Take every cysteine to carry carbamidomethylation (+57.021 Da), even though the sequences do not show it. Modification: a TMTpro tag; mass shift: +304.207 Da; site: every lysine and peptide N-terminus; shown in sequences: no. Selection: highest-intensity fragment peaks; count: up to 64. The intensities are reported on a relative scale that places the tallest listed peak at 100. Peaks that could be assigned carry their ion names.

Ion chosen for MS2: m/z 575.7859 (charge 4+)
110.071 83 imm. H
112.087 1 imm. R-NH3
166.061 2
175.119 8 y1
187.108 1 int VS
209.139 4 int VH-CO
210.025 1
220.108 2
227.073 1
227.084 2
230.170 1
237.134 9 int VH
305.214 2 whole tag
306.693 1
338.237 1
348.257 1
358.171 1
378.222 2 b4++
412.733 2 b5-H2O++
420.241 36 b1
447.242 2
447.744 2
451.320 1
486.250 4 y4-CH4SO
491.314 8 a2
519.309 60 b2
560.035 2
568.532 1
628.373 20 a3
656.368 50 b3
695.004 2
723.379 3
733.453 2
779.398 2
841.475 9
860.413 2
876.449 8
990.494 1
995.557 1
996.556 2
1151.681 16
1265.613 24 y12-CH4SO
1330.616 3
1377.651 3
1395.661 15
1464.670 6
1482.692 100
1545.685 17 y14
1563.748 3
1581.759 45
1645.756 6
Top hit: DVHVSEGSNNPGPRPM(ox)MR (prob. 50%) or DVHVSEGSNNPGPRPMM(ox)R (prob. 40%)

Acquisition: The sample was digested using trypsin. MS used: Orbitrap Exploris 480. Peaks come from MaxQuant's processed lists, in which most multiply charged fragments are given as 1+.